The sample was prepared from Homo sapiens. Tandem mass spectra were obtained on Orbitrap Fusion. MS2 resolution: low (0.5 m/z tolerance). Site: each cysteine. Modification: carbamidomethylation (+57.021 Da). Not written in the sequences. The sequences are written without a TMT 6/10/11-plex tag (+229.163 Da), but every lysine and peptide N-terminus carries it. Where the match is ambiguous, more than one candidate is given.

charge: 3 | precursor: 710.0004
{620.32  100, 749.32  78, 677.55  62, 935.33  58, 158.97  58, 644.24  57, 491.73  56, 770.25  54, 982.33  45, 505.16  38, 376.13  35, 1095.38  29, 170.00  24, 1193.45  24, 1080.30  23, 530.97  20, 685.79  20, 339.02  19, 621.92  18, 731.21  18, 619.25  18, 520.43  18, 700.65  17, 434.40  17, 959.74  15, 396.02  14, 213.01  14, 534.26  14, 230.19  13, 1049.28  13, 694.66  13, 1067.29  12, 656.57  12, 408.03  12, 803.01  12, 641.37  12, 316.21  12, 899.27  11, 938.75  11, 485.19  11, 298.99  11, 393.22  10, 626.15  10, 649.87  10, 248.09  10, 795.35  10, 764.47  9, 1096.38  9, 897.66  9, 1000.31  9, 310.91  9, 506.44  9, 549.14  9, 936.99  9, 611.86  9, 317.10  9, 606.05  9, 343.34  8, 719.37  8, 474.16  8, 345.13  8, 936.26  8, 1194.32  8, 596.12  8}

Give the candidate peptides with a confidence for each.
DEGIGS(+79.97)PDIWEDEK (0.99)

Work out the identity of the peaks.
imm W at 158.97, b1 at 345.13, y1 at 376.13, b2 or b7-H2O^2 at 474.16, b8-H3PO4^2 at 491.73, y2 at 505.16, y3 at 620.32, b4-H2O at 626.15, b10-H3PO4^2 at 641.37, b4 at 644.24, precursor-H3PO4^3 at 677.55, y4-H2O at 731.21, y4 at 749.32, b6-H3PO4 at 770.25, y5 at 935.33, y5+i at 936.26, b8-H3PO4 at 982.33, b8 at 1080.30, b9-H3PO4 at 1095.38, b9-H3PO4+i at 1096.38, b9 at 1193.45, b9+i at 1194.32

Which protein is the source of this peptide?
Transcription factor AP-4 (TFAP4, Q01664), residues 134 to 147.

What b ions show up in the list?
b1, b4, b8 and b9.

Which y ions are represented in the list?
y1, y2, y3, y4 and y5.